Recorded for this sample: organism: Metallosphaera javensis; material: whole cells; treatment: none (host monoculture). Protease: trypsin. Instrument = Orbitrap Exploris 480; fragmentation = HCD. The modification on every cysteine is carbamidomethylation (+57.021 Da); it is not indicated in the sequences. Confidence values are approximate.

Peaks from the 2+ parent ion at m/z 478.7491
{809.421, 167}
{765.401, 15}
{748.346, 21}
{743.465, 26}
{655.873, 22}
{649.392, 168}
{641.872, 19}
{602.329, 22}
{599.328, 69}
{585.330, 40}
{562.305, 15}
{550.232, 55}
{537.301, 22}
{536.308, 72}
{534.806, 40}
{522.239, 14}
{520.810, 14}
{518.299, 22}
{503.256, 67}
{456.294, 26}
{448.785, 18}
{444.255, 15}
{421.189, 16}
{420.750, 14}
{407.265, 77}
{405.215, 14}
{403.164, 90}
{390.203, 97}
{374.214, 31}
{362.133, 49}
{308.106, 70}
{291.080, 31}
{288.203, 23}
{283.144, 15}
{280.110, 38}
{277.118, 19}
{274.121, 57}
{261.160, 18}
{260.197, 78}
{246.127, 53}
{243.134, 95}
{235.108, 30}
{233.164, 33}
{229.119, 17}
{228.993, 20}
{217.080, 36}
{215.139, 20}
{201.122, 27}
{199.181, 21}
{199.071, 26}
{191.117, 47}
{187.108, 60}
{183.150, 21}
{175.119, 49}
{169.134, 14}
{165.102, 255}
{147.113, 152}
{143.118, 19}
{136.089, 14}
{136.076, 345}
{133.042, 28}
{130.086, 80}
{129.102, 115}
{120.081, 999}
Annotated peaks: 147.113 (y1 +K), 260.197 (y2 +L), 407.265 (y3 +F), 536.308 (y4 +E), 649.392 (y5 +L), 809.421 (y6 +C), 405.215 (y6^2), 308.106 (b2 +FC), 421.189 (b3 +L), 550.232 (b4 +E), 129.102 (y1-H2O), 130.086 (y1-NH3), 518.299 (y4-H2O), 280.110 (a2), 522.239 (a4), 215.139 (internal LE-CO), 233.164 (internal FL-CO), 243.134 (internal LE), 246.127 (internal CL-CO), 261.160 (internal FL), 274.121 (internal CL), 277.118 (internal EF), 390.203 (internal LEF), 403.164 (internal CLE), 120.081 (F immonium), 133.042 (C(cam) immonium)
Top hit: FCLEFLK
How sure: 0.99
Modified residues: only the fixed ones; Elemental formula: C46H69N9O11S; Monoisotopic mass: 955.4837 Da; Bond coverage: 6 of 6; Neutral mass: 955.484 Da; Stretches of unproven order: none